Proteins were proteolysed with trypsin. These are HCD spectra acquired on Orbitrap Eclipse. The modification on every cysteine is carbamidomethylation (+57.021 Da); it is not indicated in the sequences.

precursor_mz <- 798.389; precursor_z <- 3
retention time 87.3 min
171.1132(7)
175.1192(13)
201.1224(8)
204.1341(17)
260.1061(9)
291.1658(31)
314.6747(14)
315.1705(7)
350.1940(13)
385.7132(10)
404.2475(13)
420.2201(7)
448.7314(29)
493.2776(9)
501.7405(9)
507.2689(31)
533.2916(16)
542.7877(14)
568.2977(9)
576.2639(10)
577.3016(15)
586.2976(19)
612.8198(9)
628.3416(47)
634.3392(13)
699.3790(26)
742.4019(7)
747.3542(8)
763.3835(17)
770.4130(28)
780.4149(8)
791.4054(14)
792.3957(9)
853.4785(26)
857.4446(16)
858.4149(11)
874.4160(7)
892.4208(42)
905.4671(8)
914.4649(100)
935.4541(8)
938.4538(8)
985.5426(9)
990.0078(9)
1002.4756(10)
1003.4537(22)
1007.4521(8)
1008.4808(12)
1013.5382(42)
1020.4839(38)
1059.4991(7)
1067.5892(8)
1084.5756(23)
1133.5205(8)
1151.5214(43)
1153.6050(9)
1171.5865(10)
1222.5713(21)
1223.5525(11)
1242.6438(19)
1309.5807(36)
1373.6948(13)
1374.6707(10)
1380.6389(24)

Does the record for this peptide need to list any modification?
No modification to report.

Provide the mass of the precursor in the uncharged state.
2392.145 Da, i.e. (m/z − 1.00728) × 3.

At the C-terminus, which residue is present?
K, that is, lysine.

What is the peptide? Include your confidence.
RVENSLASGVASAMQEETELSGK
Estimated probability: 99%

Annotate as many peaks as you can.
171.1132	internal VA
201.1224	internal SL
204.1341	y2+
260.1061	internal MQ
291.1658	y3+
350.1940	b6++
385.7132	b7++
404.2475	y4+
420.2201	b8-H2O++
448.7314	b9-H2O++
501.7405	y9-H2O++
507.2689	b10++
533.2916	y5+
542.7877	b11++
576.2639	y10++
577.3016	b12-H2O++
586.2976	b5+
612.8198	b13-H2O++
634.3392	y6+
699.3790	b6+
763.3835	y7+
770.4130	b7+
792.3957	prec-H2O+++
857.4446	b8+
874.4160	y8-H2O+
892.4208	y8+
914.4649	b9+
985.5426	a10+
1002.4756	y9-H2O+
1003.4537	y9-NH3+
1013.5382	b10+
1020.4839	y9+
1084.5756	b11+
1133.5205	y10-H2O+
1151.5214	y10+
1153.6050	b12-H2O+
1171.5865	b12+
1222.5713	y11+
1242.6438	b13+
1309.5807	y12+
1373.6948	b14+
1380.6389	y13+

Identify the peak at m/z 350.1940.
Peak m/z 350.1940 -> b6++: the first 6 residues (RVENSL), charge 2+.

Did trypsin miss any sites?
1 missed: after R1.

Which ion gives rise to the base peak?
m/z 914.4649 is assigned as b9+, that is, the first 9 residues (RVENSLASG), charge 1+.

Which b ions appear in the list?
b5, b6, b7, b8, b9, b10, b11, b12, b13 and b14.